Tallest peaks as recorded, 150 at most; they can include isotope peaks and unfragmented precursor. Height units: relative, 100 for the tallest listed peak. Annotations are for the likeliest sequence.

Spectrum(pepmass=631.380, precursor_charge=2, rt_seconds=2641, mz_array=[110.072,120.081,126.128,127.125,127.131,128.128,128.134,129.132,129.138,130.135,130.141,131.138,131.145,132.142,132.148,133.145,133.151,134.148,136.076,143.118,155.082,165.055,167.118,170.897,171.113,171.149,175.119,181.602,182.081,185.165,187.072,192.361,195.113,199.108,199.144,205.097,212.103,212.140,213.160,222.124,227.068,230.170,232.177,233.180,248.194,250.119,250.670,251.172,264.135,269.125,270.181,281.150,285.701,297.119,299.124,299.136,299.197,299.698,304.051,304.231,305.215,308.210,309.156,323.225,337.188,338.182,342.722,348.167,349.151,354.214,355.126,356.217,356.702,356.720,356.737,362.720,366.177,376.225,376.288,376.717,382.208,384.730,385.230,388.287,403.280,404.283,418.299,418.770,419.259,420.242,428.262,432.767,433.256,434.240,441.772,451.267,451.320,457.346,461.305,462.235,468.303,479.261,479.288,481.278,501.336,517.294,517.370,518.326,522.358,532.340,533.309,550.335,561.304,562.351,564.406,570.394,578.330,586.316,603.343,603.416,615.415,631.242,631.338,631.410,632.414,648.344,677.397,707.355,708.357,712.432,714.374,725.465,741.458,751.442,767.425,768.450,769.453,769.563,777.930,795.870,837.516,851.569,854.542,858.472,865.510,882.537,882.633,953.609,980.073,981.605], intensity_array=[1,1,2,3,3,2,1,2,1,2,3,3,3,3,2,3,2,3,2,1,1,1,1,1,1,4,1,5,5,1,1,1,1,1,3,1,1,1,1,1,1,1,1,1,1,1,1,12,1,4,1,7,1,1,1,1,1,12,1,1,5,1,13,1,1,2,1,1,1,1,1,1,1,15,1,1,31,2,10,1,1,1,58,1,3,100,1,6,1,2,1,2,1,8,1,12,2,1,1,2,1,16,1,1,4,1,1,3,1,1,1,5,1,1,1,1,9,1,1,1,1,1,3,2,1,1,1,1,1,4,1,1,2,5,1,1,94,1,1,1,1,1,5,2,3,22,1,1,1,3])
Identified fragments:
b_1 404.283
b_5 769.453
PPNG internal 366.177
b_6 882.537
PPNGL internal 479.261
PPN internal 309.156
a_1 376.288
PPNGLV internal 578.330
y_2 281.150
y_1 182.081
whole tag 305.215
a_6 854.542
b_5-H2O 751.442
b_2 501.336
VV-CO internal 171.149
b_4 712.432
PNG internal 269.125
reporter ion 127.131
VV internal 199.144
b_7 981.605
reporter ion 131.145
reporter ion 134.148
reporter ion 133.145
b_6-NH3 865.510
reporter ion 132.142
reporter ion 131.138
reporter ion 130.141
reporter ion 127.125
Y immonium 136.076
reporter ion 128.128
reporter ion 130.135
reporter ion 126.128
reporter ion 132.148
reporter ion 133.151
y_8 858.472
a_5 741.458
reporter ion 129.132
reporter ion 129.138
GL-CO internal 143.118
reporter ion 128.134
GLV internal 270.181
PN internal 212.103
LV-CO internal 185.165
GL internal 171.113
PNGL internal 382.208
a_3 570.394
PNGLV internal 481.278
a_7 953.609
PP internal 195.113
LV internal 213.160
PP-CO internal 167.118
Match: [+304.2071]-VPPNGLVVY (high, 99%)
Formula: C54[13C]7H97N11[15N]2O15
Calculated mass: 1260.7403 Da
Intensity explained: 67%
Backbone bonds with an ion: 7 of 8
Protein: Eukaryotic peptide chain release factor subunit 1 (Etf1, Q8BWY3)
Location: 88-96
Protein's organism: Mus musculus
Measured neutral mass: 1260.745 Da
Cleavage: one end was not made by the enzyme
Order not shown by the fragments: P3-N4

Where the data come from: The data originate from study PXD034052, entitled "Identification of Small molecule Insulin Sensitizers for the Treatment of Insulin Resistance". The sample originates from Mus musculus. Protease for the digest: trypsin. MS instrument: Orbitrap Eclipse | fragmentation: HCD.